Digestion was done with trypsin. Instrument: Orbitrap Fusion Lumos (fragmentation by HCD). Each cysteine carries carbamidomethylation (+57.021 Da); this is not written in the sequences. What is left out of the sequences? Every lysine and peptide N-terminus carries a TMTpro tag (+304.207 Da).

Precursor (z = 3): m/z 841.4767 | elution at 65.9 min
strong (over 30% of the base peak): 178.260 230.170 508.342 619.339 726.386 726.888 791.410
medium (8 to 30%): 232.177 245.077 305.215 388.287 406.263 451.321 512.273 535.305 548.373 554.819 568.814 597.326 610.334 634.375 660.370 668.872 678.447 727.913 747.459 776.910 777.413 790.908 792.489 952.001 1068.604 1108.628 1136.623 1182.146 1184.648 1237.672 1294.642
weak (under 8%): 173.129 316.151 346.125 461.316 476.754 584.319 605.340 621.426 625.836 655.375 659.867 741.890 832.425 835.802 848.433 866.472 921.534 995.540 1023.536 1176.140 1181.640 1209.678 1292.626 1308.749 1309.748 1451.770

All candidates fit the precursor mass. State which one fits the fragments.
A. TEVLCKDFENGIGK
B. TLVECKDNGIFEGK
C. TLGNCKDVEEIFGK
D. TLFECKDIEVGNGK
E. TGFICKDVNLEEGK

Candidate A. Matched b and y ions: 12 for A, 6 for B, 3 for C, 3 for D and 3 for E.

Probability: 0.99
Fragment ions: 305.22 -> cleaved tag, 406.26 -> b1, 451.32 -> y1, 508.34 -> y2, 535.31 -> b2, 621.43 -> y3, 634.38 -> b3, 678.45 -> y4, 727.91 -> b7^2+, 747.46 -> b4, 792.49 -> y5, 835.80 -> p-17^3+, 921.53 -> y6, 1068.60 -> y7